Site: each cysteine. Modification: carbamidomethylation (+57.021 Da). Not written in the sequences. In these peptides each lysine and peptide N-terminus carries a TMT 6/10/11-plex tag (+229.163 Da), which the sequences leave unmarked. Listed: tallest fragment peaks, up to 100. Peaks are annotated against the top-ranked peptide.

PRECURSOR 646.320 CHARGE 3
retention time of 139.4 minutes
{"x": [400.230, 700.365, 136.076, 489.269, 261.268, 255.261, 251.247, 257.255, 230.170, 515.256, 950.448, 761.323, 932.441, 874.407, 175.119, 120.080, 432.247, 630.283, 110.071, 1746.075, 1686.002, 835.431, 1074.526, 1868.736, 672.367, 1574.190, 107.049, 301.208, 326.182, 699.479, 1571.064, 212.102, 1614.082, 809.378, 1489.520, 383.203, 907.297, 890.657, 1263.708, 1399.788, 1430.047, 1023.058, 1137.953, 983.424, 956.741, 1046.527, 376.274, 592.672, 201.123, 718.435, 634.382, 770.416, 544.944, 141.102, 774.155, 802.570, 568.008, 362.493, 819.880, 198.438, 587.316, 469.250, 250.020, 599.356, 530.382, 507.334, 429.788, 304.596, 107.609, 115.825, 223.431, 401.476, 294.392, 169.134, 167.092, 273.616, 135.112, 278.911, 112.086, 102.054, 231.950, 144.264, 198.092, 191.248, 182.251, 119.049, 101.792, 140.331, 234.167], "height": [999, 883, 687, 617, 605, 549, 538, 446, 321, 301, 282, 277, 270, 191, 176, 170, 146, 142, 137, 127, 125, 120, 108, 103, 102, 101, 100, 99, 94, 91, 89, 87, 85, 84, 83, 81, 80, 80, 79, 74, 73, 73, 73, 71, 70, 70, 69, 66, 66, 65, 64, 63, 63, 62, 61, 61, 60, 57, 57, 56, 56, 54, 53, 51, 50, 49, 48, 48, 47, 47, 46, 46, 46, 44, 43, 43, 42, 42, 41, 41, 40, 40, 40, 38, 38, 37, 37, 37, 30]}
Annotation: 175.119 [y1] | 400.230 [y4] | 515.256 [y5] | 630.283 [y6] | 761.323 [y7] | 874.407 [y8] | 1074.526 [y10] | 301.208 [b1] | 432.247 [b2] | 489.269 [b3] | 700.365 [b5] | 326.182 [y3-NH3] | 383.203 [y4-NH3] | 932.441 [b7-H2O] | 672.367 [a5] | 201.123 [internal SI] | 212.102 [internal PN] | 112.086 [R-NH3 immonium] | 136.076 [Y immonium] | 230.170 [cleaved tag]
Possible identities:
#1 AMGPNYSIIMDN(+0.98)GPAR, probability 99%
Elemental formula: C80[13C]4H134N21[15N]O26S2 | Theoretical neutral mass: 1935.9386 Da | Matched intensity: 46% | Cleavages seen: 11 of 15 | Source protein: Leucyl aminopeptidase (MGAL_10B063438, A0A8B6EFR5) | Protein positions: 388-403 | Stretches of unproven order: P4-N5, S7-I8, G13-A15

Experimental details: The sample comes from Mytilus galloprovincialis. Recorded for this sample: run type: fraction series; material: gills; mixed conditions: control, solvent control (acetone) and TDCPP 10 µg/L at 7 and 28 days; extract: high pH reversed-phase peptide fraction; fraction: fraction 4. The proteins had been digested by trypsin. The measurements were made on LTQ Orbitrap Elite.